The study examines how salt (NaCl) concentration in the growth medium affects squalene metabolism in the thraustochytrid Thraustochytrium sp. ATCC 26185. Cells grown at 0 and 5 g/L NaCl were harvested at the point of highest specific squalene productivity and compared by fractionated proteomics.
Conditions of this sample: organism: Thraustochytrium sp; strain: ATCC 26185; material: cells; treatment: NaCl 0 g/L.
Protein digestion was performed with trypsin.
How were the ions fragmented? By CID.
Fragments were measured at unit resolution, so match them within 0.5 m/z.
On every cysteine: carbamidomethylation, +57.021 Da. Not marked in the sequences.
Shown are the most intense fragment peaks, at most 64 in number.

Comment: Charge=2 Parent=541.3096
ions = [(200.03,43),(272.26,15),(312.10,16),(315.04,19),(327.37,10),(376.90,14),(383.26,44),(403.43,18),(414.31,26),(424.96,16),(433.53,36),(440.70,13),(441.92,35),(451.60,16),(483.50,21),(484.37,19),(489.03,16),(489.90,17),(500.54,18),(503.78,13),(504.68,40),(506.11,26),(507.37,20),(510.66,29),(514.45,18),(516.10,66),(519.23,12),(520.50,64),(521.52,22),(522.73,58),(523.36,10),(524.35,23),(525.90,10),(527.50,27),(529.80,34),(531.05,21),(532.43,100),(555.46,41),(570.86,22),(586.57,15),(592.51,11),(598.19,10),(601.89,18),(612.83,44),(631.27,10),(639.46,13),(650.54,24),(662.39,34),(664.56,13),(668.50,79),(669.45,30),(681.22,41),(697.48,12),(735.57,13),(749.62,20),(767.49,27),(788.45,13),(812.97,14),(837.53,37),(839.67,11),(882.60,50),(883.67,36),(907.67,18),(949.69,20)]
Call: AKDVLATAHR (99%)
Monoisotopic mass: 1080.6040 Da
Backbone bonds with an ion: 8 of 9
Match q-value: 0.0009
Order not fixed by the main ion series: A8-H9
Explained peaks: p-H2O²⁺ = 532.43 | y6 = 668.50 | y8 = 882.60 | y3 = 383.26 | y5 = 555.46 | y8 iso1 = 883.67 | y8²⁺ = 441.92 | y6 iso1 = 669.45 | y7 = 767.49 | b5 = 527.50 | y9²⁺ = 506.11 | b4 = 414.31 | y4 = 484.37 | b9 = 907.67